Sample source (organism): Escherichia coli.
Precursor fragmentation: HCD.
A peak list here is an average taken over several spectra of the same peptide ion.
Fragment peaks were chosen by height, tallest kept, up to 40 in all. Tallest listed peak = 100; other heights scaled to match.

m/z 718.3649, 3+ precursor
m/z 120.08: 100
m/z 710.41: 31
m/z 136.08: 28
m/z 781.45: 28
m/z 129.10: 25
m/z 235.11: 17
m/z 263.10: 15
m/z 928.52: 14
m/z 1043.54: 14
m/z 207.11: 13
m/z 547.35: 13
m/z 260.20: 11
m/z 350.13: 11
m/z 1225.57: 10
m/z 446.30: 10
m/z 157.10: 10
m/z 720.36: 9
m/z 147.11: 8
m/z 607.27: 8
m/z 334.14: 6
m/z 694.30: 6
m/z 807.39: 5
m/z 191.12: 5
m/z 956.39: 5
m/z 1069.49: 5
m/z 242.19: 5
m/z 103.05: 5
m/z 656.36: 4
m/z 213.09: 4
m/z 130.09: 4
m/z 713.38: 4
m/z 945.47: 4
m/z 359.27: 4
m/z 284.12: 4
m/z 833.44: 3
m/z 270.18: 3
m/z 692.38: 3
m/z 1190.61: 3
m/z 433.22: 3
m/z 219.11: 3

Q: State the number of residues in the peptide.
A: The peptide is 18 residues long.

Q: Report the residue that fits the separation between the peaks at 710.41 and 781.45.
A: The gap comes to 71.04. The residue that fits is alanine (A), residue mass 71.04.

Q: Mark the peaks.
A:
120.08  imm(F)
129.10  a1
130.09  y1-17
136.08  imm(Y)
147.11  y1
157.10  b1
191.12  int. FA-28
207.11  int. SF-28
219.11  int. FA
235.11  int. SF
242.19  a2
260.20  y2
263.10  int. FD
270.18  b2
334.14  int. DFA
350.13  int. EGY
359.27  y3
446.30  y4
547.35  y5
656.36  b5
710.41  y6
713.38  b6
781.45  y7
928.52  y8
945.47  b8-18
1043.54  y9
1190.61  y10
1225.57  b10

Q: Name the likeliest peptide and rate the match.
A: [Carbamyl]-LLKEEGYSFDFAYTSVLK [confident, 98%]

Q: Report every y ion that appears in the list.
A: y1, y2, y3, y4, y5, y6, y7, y8, y9 and y10.

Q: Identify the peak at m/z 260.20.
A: The peak at m/z 260.20 belongs to y2, i.e. the last 2 residues (LK), charge 1+.